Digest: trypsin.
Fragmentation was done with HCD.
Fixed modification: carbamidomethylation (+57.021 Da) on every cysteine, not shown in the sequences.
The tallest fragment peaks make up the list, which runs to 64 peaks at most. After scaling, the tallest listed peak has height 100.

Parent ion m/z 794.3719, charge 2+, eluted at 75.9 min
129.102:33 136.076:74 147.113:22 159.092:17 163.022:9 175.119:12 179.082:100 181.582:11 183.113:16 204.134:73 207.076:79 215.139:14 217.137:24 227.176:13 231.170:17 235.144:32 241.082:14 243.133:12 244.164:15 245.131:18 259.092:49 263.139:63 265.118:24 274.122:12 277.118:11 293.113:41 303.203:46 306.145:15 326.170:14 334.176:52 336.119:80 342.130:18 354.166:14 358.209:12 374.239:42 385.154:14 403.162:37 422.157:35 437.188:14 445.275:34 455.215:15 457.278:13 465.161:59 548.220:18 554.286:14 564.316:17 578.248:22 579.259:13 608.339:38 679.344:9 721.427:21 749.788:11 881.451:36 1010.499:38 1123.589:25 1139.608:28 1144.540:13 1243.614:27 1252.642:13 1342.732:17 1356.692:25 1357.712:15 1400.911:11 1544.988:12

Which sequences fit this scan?
(carb)-YEELECLYAAVGK
Confidence: confident

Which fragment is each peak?
- a1, 179.082
- b2, 336.119
- b1, 207.076
- Y immonium, 136.076
- y2, 204.134
- b3, 465.161
- int. EE, 259.092
- y3, 303.203
- y4, 374.239
- y9, 1010.499
- y6, 608.339
- int. LEC, 403.162
- y8, 881.451
- y5, 445.275
- y1-H2O, 129.102
- y10, 1123.589
- b4, 578.248
- y1, 147.113
- y7, 721.427
- int. YAA, 306.145
- int. LEC-H2O, 385.154
- int. CLY, 437.188
- int. EL-CO, 215.139
- int. EE-H2O, 241.082
- int. CL, 274.122
- int. EL, 243.133

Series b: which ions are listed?
b1, b2, b3 and b4.